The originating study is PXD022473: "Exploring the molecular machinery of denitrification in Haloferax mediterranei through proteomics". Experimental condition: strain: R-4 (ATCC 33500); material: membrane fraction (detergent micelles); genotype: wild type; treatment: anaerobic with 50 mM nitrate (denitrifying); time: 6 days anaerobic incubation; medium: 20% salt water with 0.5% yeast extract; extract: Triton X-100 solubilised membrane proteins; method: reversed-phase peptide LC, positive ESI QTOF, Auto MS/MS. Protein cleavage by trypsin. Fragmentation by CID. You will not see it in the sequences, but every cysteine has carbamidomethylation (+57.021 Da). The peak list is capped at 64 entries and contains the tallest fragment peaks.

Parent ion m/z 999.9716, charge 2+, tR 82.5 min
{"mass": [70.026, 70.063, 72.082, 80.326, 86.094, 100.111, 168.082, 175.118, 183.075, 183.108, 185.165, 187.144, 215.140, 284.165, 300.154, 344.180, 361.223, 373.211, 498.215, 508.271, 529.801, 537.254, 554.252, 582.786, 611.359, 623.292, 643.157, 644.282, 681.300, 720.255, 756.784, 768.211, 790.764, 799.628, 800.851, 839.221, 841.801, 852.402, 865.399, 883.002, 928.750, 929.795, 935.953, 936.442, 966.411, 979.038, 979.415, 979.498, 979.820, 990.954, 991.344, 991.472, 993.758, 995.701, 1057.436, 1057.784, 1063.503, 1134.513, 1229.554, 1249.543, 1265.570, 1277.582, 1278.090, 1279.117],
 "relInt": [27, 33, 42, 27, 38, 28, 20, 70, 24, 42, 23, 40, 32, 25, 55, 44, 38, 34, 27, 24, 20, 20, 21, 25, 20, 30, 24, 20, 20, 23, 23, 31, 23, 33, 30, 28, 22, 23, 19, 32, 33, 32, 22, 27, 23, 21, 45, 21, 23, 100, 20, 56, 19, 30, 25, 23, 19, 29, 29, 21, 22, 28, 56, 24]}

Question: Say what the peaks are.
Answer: imm. P 70.063 | imm. V 72.082 | imm. L/I 86.094 | y1 175.118 | b3 300.154 | y3 508.271 | y4 623.292 | y13^2+ 800.851 | b8 865.399 | b9 936.442 | prec-H2O^2+ 990.954 | y9 1134.513 | y10 1249.543

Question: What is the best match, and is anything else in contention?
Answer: EGLVVDHDAPLDDDWFR (prob. 99%)

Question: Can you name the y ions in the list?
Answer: y1, y3, y4, y9, y10 and y13.